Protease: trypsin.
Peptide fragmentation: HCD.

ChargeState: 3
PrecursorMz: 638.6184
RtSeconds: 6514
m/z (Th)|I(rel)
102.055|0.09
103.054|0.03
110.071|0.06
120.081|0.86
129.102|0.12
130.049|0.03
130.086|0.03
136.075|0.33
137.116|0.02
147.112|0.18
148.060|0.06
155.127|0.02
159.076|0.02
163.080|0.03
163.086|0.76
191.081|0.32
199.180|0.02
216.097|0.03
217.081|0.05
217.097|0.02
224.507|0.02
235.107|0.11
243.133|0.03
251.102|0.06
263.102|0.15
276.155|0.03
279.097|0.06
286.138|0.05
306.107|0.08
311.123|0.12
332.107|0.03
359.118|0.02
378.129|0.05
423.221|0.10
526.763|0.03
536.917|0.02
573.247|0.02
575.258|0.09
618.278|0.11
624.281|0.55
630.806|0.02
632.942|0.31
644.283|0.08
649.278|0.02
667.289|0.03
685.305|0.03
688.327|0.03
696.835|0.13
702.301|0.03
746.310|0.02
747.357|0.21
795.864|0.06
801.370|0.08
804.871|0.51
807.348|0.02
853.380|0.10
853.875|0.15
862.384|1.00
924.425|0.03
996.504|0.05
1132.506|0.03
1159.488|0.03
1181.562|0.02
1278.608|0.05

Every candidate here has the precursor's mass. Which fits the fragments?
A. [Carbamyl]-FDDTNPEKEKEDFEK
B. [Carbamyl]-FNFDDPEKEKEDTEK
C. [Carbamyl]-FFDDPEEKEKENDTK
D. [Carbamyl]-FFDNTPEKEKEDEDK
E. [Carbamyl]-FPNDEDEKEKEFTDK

A, i.e. [Carbamyl]-FDDTNPEKEKEDFEK.

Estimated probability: 0.99
Assigned peaks:
y1	147.112
y2	276.155
y3	423.221
y5	667.289
y7	924.425
y8++	526.763
y9	1181.562
y10	1278.608
y11++	696.835
y12++	747.357
y13++	804.871
y13+++	536.917
y14++	862.384
y14+++	575.258
b1	191.081
b2	306.107
b10++	624.281
b12++	746.310
y1-H2O	129.102
y1-NH3	130.086
y5-H2O	649.278
y10-H2O++	630.806
y13-H2O++	795.864
y14-H2O++	853.380
y14-NH3++	853.875
a1	163.086
prec-NH3+++	632.942
int TN	216.097
int DT	217.081
int DF-CO	235.107
int DF	263.102
int DDT	332.107
immonium E	102.055
immonium F	120.081